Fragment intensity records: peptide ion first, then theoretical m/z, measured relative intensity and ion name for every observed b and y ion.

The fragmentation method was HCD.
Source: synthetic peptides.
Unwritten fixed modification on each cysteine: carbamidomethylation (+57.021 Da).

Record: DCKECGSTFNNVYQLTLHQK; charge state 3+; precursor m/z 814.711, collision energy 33
(147.1128 8) (y1+)
(275.1714 20) (y2+)
(276.0649 28) (b2+)
(404.1598 8) (b3+)
(412.2303 66) (y3+)
(434.2560 3) (y7++)
(515.7877 10) (y8++)
(525.3143 23) (y4+)
(533.2025 22) (b4+)
(543.2050 3) (b9++)
(600.2264 10) (b10++)
(626.3621 43) (y5+)
(657.2479 17) (b11++)
(693.2331 14) (b5+)
(706.7821 11) (b12++)
(739.4461 51) (y6+)
(750.2545 6) (b6+)
(837.2866 9) (b7+)
(867.5047 30) (y7+)
(938.3342 13) (b8+)
(1019.9862 3) (y17++)
(1030.5680 100) (y8+)
(1085.4027 8) (b9+)
(1129.6365 13) (y9+)
(1199.4456 11) (b10+)
(1243.6793 8) (y10+)
(1313.4885 12) (b11+)
(1357.7223 7) (y11+)

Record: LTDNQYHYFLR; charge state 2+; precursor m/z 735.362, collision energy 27
(175.1190 48) (y1+)
(215.1390 29) (b2+)
(288.2030 23) (y2+)
(368.2005 7) (y5++)
(435.2714 55) (y3+)
(444.2089 12) (b4+)
(513.7614 9) (y7++)
(570.7829 63) (y8++)
(572.2675 21) (b5+)
(598.3348 94) (y4+)
(628.2964 96) (y9++)
(678.8202 100) (y10++)
(872.3897 28) (b7+)
(898.4570 97) (y6+)
(1026.5156 24) (y7+)
(1035.4530 19) (b8+)
(1140.5585 20) (y8+)
(1182.5215 16) (b9+)
(1255.5854 53) (y9+)
(1295.6055 20) (b10+)
(1356.6332 8) (y10+)

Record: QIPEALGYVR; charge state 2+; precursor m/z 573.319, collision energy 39
(175.1190 35) (y1+)
(242.1499 14) (b2+)
(274.1874 3) (y2+)
(437.2507 3) (y3+)
(452.7480 3) (y8++)
(468.2453 1) (b4+)
(494.2722 19) (y4+)
(607.3562 12) (y5+)
(678.3933 46) (y6+)
(807.4359 28) (y7+)
(904.4887 100) (y8+)

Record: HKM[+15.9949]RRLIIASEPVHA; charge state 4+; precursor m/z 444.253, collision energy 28
(212.1212 39) (y4++)
(227.1139 80) (y2+)
(317.8605 8) (b7+++)
(320.1585 2) (y6++)
(326.1823 11) (y3+)
(355.5552 22) (b8+++)
(363.2030 1) (b5++)
(379.2342 34) (b9+++)
(402.5715 14) (y11+++)
(408.2449 21) (b10+++)
(423.2350 100) (y4+)
(451.2591 24) (b11+++)
(476.2871 17) (b7++)
(483.6100 3) (b12+++)
(525.3031 2) (y10++)
(532.8291 30) (b8++)
(546.3154 6) (y14+++)
(552.2776 7) (y5+)
(568.3477 54) (b9++)
(603.3537 46) (y11++)
(611.8637 61) (b10++)
(639.3097 16) (y6+)
(676.3850 87) (b11++)
(710.3468 6) (y7+)
(724.9114 3) (b12++)

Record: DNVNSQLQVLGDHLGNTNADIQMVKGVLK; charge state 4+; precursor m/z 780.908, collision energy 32
(147.1128 100) (y1+)
(230.0771 44) (b2+)
(260.1969 76) (y2+)
(329.1456 53) (b3+)
(359.2653 10) (y3+)
(387.7489 14) (y7++)
(416.2867 71) (y4+)
(443.1885 19) (b4+)
(451.7782 25) (y8++)
(508.3203 72) (y9++)
(530.2205 25) (b5+)
(544.3817 60) (y5+)
(565.8337 19) (y10++)
(601.3523 10) (y11++)
(613.3366 19) (y17+++)
(643.4501 52) (y6+)
(651.6790 8) (y18+++)
(658.2791 12) (b6+)
(658.3738 12) (y12++)
(670.6861 24) (y19+++)
(708.3807 51) (y20+++)
(708.8976 13) (y13++)
(741.4036 48) (y21+++)
(767.3864 9) (b14++)
(771.3632 14) (b7+)
(774.4906 86) (y7+)
(784.0898 28) (y22+++)
(794.4298 44) (y15++)
(821.7844 48) (y23+++)
(850.9718 19) (y16++)
(893.4813 33) (y25+++)
(899.4218 18) (b8+)
(902.5492 79) (y8+)
(919.5013 45) (y17++)
(931.4956 24) (y26+++)
(977.0148 14) (y18++)
(1002.5327 13) (y28+++)
(1005.5255 100) (y19++)
(1015.6332 32) (y9+)
(1062.0675 94) (y20++)
(1111.6017 53) (y21++)
(1130.6602 31) (y10+)
(1175.6310 46) (y22++)
(1201.6973 16) (y11+)
(1232.1731 32) (y23++)
(1587.8523 15) (y15+)

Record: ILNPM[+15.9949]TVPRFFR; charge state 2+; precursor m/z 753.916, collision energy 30
(175.1190 6) (y1+)
(227.1754 4) (b2+)
(341.2183 3) (b3+)
(461.7665 1) (y7++)
(583.8106 9) (y9++)
(640.8320 5) (y10++)
(697.3741 1) (y11++)
(722.4097 100) (y5+)
(1166.6139 2) (y9+)
(1332.7133 1) (b11+)

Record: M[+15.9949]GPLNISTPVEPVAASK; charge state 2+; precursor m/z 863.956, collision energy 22
(147.1128 3) (y1+)
(205.0641 2) (b2+)
(234.1448 12) (y2+)
(302.1169 3) (b3+)
(305.1819 11) (y3+)
(376.2191 11) (y4+)
(415.2010 11) (b4+)
(475.2875 1) (y5+)
(529.2439 26) (b5+)
(572.3402 38) (y6+)
(642.3279 64) (b6+)
(656.8590 1) (y13++)
(701.3828 11) (y7+)
(729.3600 12) (b7+)
(761.9274 32) (y15++)
(790.4381 3) (y16++)
(800.4512 2) (y8+)
(830.4077 27) (b8+)
(897.5040 87) (y9+)
(998.5517 26) (y10+)
(1026.5288 4) (b10+)
(1085.5837 100) (y11+)
(1155.5714 13) (b11+)
(1198.6677 27) (y12+)
(1312.7107 16) (y13+)
(1351.6926 3) (b13+)
(1422.7297 2) (b14+)
(1425.7948 1) (y14+)
(1493.7668 4) (b15+)
(1522.8475 1) (y15+)
(1580.7988 1) (b16+)

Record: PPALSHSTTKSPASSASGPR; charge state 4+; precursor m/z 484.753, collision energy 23
(208.6162 7) (y4++)
(244.1348 7) (y5++)
(272.1717 3) (y2+)
(287.6508 7) (y6++)
(302.1661 29) (b6++)
(329.1932 26) (y3+)
(331.1668 9) (y7++)
(345.6821 16) (b7++)
(396.2060 6) (b8++)
(402.2155 6) (b12+++)
(415.2118 17) (y9++)
(416.2177 94) (y13+++)
(416.2252 94) (y4+)
(425.8946 43) (b13+++)
(454.9052 22) (b14+++)
(458.7278 7) (y10++)
(466.2660 3) (b5+)
(483.9159 36) (b15+++)
(487.2623 45) (y5+)
(507.5950 34) (b16+++)
(510.7773 8) (b10++)
(536.6057 11) (b17+++)
(554.2933 17) (b11++)
(573.2991 9) (y12++)
(574.2944 40) (y6+)
(581.2991 10) (y18+++)
(603.3250 6) (b6+)
(613.6500 100) (y19+++)
(623.8229 21) (y13++)
(638.3383 17) (b13++)
(661.3264 38) (y7+)
(667.3389 33) (y14++)
(681.8542 10) (b14++)
(725.3702 10) (b15++)
(732.3635 6) (y8+)
(760.8888 6) (b16++)
(829.4163 10) (y9+)
(916.4483 3) (y10+)

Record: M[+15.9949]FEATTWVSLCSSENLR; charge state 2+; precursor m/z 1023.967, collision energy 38
(175.1190 74) (y1+)
(295.1111 68) (b2+)
(402.2459 13) (y3+)
(424.1537 62) (b3+)
(495.1908 8) (b4+)
(618.3206 8) (y5+)
(865.3832 43) (y7+)
(978.4673 14) (y8+)
(1065.4994 100) (y9+)
(1164.5677 53) (y10+)
(1350.6471 37) (y11+)
(1451.6947 32) (y12+)

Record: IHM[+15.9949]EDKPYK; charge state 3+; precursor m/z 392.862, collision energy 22
(147.1128 14) (y1+)
(251.1503 21) (b2+)
(325.6790 19) (y5++)
(407.2289 22) (y3+)
(463.7180 35) (y7++)
(515.7368 8) (b8++)
(527.2283 6) (b4+)
(532.2475 100) (y8++)
(642.2552 11) (b5+)

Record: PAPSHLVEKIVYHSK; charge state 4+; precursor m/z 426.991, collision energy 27
(147.1128 7) (y1+)
(169.0972 36) (b2+)
(186.1055 1) (y3++)
(234.1448 12) (y2+)
(245.6241 21) (b5++)
(267.6372 2) (y4++)
(302.1661 12) (b6++)
(317.1714 6) (y5++)
(320.5151 1) (b9+++)
(351.7003 3) (b7++)
(353.1819 4) (b4+)
(358.2098 7) (b10+++)
(368.2133 1) (y9+++)
(371.2037 11) (y3+)
(373.7134 10) (y6++)
(391.2326 6) (b11+++)
(405.9081 7) (y10+++)
(416.2216 5) (b8++)
(437.7609 6) (y7++)
(445.5871 1) (b12+++)
(451.5944 4) (y11+++)
(480.2691 14) (b9++)
(480.6050 5) (y12+++)
(490.2408 17) (b5+)
(502.2822 9) (y8++)
(512.9559 100) (y13+++)
(520.2841 3) (b14+++)
(534.2671 30) (y4+)
(536.6350 32) (y14+++)
(536.8111 3) (b10++)
(551.8164 21) (y9++)
(586.3453 1) (b11++)
(603.3250 3) (b6+)
(608.3585 13) (y10++)
(633.3355 32) (y5+)
(667.8770 2) (b12++)
(676.8879 6) (y11++)
(702.3933 3) (b7+)
(720.4039 10) (y12++)
(746.4196 11) (y6+)
(768.9303 2) (y13++)
(831.4359 3) (b8+)
(874.5145 2) (y7+)
(1003.5571 1) (y8+)

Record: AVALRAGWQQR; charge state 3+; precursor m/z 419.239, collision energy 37
(171.1128 20) (b2+)
(175.1190 34) (y1+)
(303.1775 7) (y2+)
(431.2361 8) (y3+)
(451.2412 7) (y7++)
(507.7832 18) (y8++)
(543.3018 100) (y9++)
(592.8360 10) (y10++)
(617.3154 3) (y4+)
(674.3369 18) (y5+)
(745.3740 35) (y6+)

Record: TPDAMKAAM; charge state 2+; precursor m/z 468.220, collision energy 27
(150.0583 27) (y1+)
(199.1077 10) (b2+)
(221.0954 7) (y2+)
(314.1347 5) (b3+)
(358.1758 2) (b7++)
(385.1718 5) (b4+)
(393.6944 5) (b8++)
(417.6960 100) (y8++)
(420.2275 7) (y4+)
(516.2123 2) (b5+)
(551.2680 10) (y5+)
(622.3051 14) (y6+)
(644.3073 3) (b6+)
(715.3444 5) (b7+)
(737.3320 28) (y7+)
(786.3815 9) (b8+)
(834.3848 7) (y8+)